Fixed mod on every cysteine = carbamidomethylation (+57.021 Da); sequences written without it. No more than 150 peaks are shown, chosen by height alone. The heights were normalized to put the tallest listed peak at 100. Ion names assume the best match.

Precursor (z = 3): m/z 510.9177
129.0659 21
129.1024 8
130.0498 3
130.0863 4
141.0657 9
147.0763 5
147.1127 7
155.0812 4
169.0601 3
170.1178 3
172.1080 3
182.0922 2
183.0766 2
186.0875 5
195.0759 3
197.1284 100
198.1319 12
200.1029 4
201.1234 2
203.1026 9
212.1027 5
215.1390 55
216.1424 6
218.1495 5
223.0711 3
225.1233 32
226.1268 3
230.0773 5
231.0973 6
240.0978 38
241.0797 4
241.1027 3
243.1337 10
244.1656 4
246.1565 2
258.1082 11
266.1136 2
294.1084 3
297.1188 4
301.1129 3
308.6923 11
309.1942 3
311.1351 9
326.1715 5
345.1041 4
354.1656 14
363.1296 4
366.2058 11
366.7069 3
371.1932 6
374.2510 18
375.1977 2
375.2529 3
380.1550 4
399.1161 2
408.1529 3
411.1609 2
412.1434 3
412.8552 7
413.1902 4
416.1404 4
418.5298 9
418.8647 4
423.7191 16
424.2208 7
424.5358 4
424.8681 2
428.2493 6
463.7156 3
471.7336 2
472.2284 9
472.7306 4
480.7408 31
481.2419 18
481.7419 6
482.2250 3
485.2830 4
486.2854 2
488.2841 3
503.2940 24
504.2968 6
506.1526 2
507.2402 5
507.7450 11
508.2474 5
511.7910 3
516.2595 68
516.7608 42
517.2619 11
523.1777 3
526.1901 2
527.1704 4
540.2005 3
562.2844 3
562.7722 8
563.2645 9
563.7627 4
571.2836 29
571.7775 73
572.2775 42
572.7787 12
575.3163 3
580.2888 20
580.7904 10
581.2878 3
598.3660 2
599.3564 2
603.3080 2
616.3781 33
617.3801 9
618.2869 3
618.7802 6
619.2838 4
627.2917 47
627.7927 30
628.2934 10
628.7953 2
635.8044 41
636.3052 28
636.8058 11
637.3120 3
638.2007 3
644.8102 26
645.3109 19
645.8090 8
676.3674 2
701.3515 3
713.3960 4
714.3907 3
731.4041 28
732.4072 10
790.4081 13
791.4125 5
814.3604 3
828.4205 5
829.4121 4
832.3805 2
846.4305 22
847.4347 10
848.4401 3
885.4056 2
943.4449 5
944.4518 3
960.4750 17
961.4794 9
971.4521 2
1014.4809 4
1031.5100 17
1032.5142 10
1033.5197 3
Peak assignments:
- y1, 147.1127
- y2, 218.1495
- y3, 374.2510
- y4, 503.2940
- y5, 616.3781
- y5++, 308.6923
- y6, 731.4041
- y6++, 366.2058
- y7, 846.4305
- y7++, 423.7191
- y8, 960.4750
- y8++, 480.7408
- y9, 1031.5100
- y9++, 516.2595
- y10++, 580.2888
- y11++, 644.8102
- y12++, 701.3515
- b2, 243.1337
- y1-H2O, 129.1024
- y1-NH3, 130.0863
- y2-NH3, 201.1234
- y4-H2O, 485.2830
- y5-H2O, 598.3660
- y5-NH3, 599.3564
- y6-H2O, 713.3960
- y7-H2O, 828.4205
- y7-NH3, 829.4121
- y8-NH3, 943.4449
- y8-H2O++, 471.7336
- y8-NH3++, 472.2284
- y9-NH3, 1014.4809
- y9-NH3++, 507.7450
- y10-H2O++, 571.2836
- y10-NH3++, 571.7775
- y11-H2O++, 635.8044
- b2-H2O, 225.1233
- b3-H2O, 354.1656
- b4-H2O, 482.2250
- a2, 215.1390
- internal-QA-CO, 172.1080
- internal-AN, 186.0875
- internal-QA, 200.1029
- internal-ND, 230.0773
- internal-EQ-H2O, 240.0978
- internal-EQ, 258.1082
- internal-AND, 301.1129
- internal-NDD, 345.1041
- internal-LEQ, 371.1932
- internal-ANDD, 416.1404
- a2 M+1, 216.1424
- b2-H2O M+1, 226.1268
- internal-EQ-H2O M+1, 241.1027
- y5++ M+1, 309.1942
- y6++ M+1, 366.7069
- y3 M+1, 375.2529
- y7++ M+1, 424.2208
- y8-NH3++ M+1, 472.7306
- y8++ M+1, 481.2419
- y8++ M+2, 481.7419
- y4-H2O M+1, 486.2854
- y4 M+1, 504.2968
- y9-NH3++ M+1, 508.2474
- y9++ M+1, 516.7608
- y9++ M+2, 517.2619
- y10-NH3++ M+1, 572.2775
- y10-NH3++ M+2, 572.7787
- y10++ M+1, 580.7904
- y10++ M+2, 581.2878
- y5 M+1, 617.3801
- y11-H2O++ M+1, 636.3052
- y11-H2O++ M+2, 636.8058
- y11-H2O++ M+3, 637.3120
- y11++ M+1, 645.3109
- y11++ M+2, 645.8090
- y6 M+1, 732.4072
- y7 M+1, 847.4347
- y7 M+2, 848.4401
- y8-NH3 M+1, 944.4518
- y8 M+1, 961.4794
- y9 M+1, 1032.5142
- y9 M+2, 1033.5197
Assignment: ELEQANDDLERAK
Posterior probability: 99%
Mods: none; Precursor error: -0.6 ppm; Matched intensity: 70%; Backbone bonds with an ion: 12 of 12

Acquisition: The analysed material came from Homo sapiens. The sample was digested using trypsin. Frag. method: HCD.